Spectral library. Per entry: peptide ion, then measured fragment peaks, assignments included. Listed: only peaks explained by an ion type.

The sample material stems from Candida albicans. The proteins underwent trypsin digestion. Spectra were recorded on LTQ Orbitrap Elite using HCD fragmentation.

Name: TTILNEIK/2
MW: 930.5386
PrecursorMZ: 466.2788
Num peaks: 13
102.06 15 E immonium
129.10 73 y1-H2O
130.09 100 y1-NH3
147.11 64 y1
175.11 46 a2
185.09 22 b2-H2O
203.10 31 b2
260.20 31 y2
357.18 32 int(LNE)
470.27 22 int(ILNE)
503.29 23 y4
616.37 51 y5
729.46 36 y6
Estimated probability: 0.99

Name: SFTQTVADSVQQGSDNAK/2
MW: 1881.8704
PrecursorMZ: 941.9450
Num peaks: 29
101.07 22 Q immonium
120.08 37 F immonium
129.10 36 y1-H2O
147.11 21 y1
207.11 65 a2
212.10 24 int(TQ-H2O)
230.11 57 int(TQ)
235.11 43 b2
313.15 34 int(TQT-H2O)
318.15 26 b3-H2O
331.17 18 int(TQT)
332.20 20 y3
336.16 17 b3
447.22 16 y4
547.26 23 b5-H2O
565.26 13 b5
591.28 51 y6
646.33 17 b6-H2O
702.31 21 y7-NH3
719.34 21 y7
829.39 15 y8-H2O
830.36 27 y8-NH3
847.39 22 y8
946.46 15 y9
1033.50 39 y10
1148.52 48 y11
1219.56 100 y12
1318.64 37 y13
1419.68 26 y14
Estimated probability: 0.99

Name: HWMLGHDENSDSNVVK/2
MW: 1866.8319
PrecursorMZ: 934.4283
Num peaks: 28
104.06 13 M immonium
110.07 75 H immonium
129.10 26 y1-H2O
130.09 13 y1-NH3
147.11 30 y1
159.09 21 W immonium
246.18 27 y2
296.15 57 a2
324.15 100 b2
437.18 26 b3-H2O
455.19 25 b3
546.33 16 y5
568.27 17 b4
625.30 11 b5
661.77 15 b11++
705.29 16 b12++
753.30 15 b13-H2O++
753.80 18 b13-NH3++
762.31 37 b13++
811.85 23 b14++
865.90 12 y15++
877.38 12 b7
925.41 10 prec-H2O++
1106.50 12 y10
1243.55 12 y11
1300.58 22 y12
1413.68 19 y13
1544.72 21 y14
Estimated probability: 0.99